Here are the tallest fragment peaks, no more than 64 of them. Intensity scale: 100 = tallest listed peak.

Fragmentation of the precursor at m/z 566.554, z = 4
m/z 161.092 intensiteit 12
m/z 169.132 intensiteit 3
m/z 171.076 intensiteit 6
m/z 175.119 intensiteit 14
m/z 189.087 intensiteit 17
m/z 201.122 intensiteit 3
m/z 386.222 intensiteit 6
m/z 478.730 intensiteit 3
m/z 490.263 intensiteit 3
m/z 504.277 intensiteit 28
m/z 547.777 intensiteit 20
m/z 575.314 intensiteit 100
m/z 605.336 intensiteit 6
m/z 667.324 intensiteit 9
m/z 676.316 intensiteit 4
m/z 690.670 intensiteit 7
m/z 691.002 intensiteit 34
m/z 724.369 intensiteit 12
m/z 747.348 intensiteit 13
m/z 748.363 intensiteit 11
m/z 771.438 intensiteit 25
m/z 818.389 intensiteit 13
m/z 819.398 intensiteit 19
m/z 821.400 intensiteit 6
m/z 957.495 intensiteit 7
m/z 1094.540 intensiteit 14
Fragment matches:
- y1+, 175.12
- int. SI, 201.12
- y7++, 386.22
- y4+, 504.28
- b10++, 547.78
- y5+, 575.31
- b7+, 724.37
- y7+, 771.44
- y9+, 957.50
- b10+, 1094.54
What it could be:
1. IADHSISIQELVADPVASIER (90%)
Mods: none; Elemental formula: C98H163N27O34; Intensity explained: 58%; Observed mass: 2262.187 Da; Order not shown by the fragments: I1-S7, I8-E10, L11-V12, A13-D14, P15-V16, S18-E20

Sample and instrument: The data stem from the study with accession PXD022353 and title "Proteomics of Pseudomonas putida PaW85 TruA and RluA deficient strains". Sample source (organism): Pseudomonas putida KT2440. Sample conditions: strain: PaW85 (KT2440 isogenic); material: whole cells; genotype: wild type; medium: M9 glucose + casamino acids; time: mid-log phase. Proteins were digested with trypsin. Instrument | LTQ Orbitrap XL.